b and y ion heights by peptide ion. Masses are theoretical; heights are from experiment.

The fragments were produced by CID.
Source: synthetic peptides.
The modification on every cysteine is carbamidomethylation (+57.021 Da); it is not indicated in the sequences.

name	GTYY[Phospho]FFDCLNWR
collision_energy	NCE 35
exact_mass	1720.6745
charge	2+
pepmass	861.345
#Peak m/z	intensity	annotation
322.140	1	b3
361.198	32	y2
432.195	3	y6²⁺
475.241	51	y3
505.729	1	y7²⁺
565.169	20	b4
579.263	5	y8²⁺
588.325	34	y4
712.238	44	b5
748.356	100	y5
782.310	49	y10²⁺
832.834	79	y11²⁺
974.333	49	b7
1010.451	60	y7
1134.364	19	b8
1157.520	54	y8
1247.448	24	b9
1361.491	33	b10
1400.549	14	y9
1547.570	28	b11
1563.613	1	y10

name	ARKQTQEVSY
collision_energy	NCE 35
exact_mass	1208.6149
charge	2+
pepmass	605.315
#Peak m/z	intensity	annotation
182.081	5	y1
228.146	10	b2
269.113	29	y2
293.177	3	b5²⁺
356.240	8	b3
357.206	9	b6²⁺
368.182	6	y3
421.728	19	b7²⁺
471.262	100	b8²⁺
484.299	24	b4
491.746	3	y8²⁺
497.224	22	y4
514.778	94	b9²⁺
569.796	6	y9²⁺
585.347	10	b5
625.283	3	y5
713.405	25	b6
726.330	3	y6
842.448	34	b7
854.389	2	y7
941.516	36	b8
982.484	5	y8
1028.548	2	b9

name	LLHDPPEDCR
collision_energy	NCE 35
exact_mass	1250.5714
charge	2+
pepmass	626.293
#Peak m/z	intensity	annotation
288.661	6	b5²⁺
335.150	25	y2
364.234	12	b3
387.166	3	y6²⁺
401.708	1	b7²⁺
444.679	2	y7²⁺
450.177	3	y3
479.261	53	b4
513.209	66	y8²⁺
539.237	2	b9²⁺
569.751	5	y9²⁺
576.314	4	b5
579.219	2	y4
676.272	1	y5
773.325	100	y6
802.409	1	b7
888.352	12	y7
917.436	21	b8
1025.411	2	y8
1077.467	2	b9

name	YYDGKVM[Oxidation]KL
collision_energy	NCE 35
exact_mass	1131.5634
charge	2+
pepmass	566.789
#Peak m/z	intensity	annotation
253.654	4	y4²⁺
260.197	9	y2
327.134	32	b2
346.212	4	y6²⁺
403.726	16	y7²⁺
407.232	8	y3
442.161	26	b3
485.257	29	y8²⁺
499.182	3	b4
501.242	49	b8²⁺
506.301	12	y4
627.277	11	b5
634.396	3	y5
691.417	39	y6
726.346	8	b6
806.444	100	y7
873.381	15	b7
969.507	7	y8
1001.476	2	b8

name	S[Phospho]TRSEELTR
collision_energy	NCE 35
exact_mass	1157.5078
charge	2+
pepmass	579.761
#Peak m/z	intensity	annotation
276.167	1	y2
389.251	5	y3
425.154	4	b3
442.181	1	b7²⁺
445.738	14	y7²⁺
492.705	1	b8²⁺
496.262	100	y8²⁺
512.186	4	b4
518.293	6	y4
641.229	3	b5
647.336	3	y5
734.368	8	y6
770.272	2	b6
883.356	1	b7
984.403	1	b8

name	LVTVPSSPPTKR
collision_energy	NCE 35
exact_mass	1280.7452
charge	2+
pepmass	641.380
#Peak m/z	intensity	annotation
213.160	4	b2
314.207	9	b3
413.276	3	b4
435.246	24	y8²⁺
484.780	5	y9²⁺
535.304	15	y10²⁺
584.838	3	y11²⁺
597.361	2	b6
598.367	8	y5
685.399	2	y6
772.431	4	y7
781.445	1	b8
869.484	100	y8
968.552	3	y9
1069.600	5	y10

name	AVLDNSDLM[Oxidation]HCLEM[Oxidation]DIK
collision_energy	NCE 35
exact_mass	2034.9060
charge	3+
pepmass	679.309
#Peak m/z	intensity	annotation
260.197	1	y2
284.197	1	b3
651.302	3	y5
661.301	5	y10²⁺
718.815	2	y11²⁺
762.331	5	y12²⁺
819.352	11	y13²⁺
876.865	32	y14²⁺
888.865	3	b15²⁺
924.417	5	y7
933.408	100	y15²⁺

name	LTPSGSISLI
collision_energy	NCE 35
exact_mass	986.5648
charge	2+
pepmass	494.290
#Peak m/z	intensity	annotation
215.139	7	b2
245.186	7	y2
312.192	4	b3
332.218	20	y3
399.224	100	b4
445.302	28	y4
456.245	9	b5
532.334	7	y5
543.277	20	b6
589.356	4	y6
656.361	41	b7
743.393	9	b8
773.440	11	y8
856.477	35	b9
874.488	2	y9

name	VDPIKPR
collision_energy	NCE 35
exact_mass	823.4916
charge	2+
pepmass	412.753
#Peak m/z	intensity	annotation
215.103	3	b2
272.172	2	y2
305.705	100	y5²⁺
363.219	7	y6²⁺
400.267	5	y3
513.351	2	y4
610.404	9	y5

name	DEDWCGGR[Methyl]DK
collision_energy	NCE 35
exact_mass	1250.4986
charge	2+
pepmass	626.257
#Peak m/z	intensity	annotation
245.077	7	b2
262.140	2	y2
360.104	18	b3
432.257	2	y3
446.708	100	y7²⁺
489.278	8	y4
495.690	5	b8²⁺
504.222	60	y8²⁺
546.183	67	b4
568.743	98	y9²⁺
706.330	66	y6
892.409	18	y7
990.373	8	b8
1007.436	9	y8
1105.400	14	b9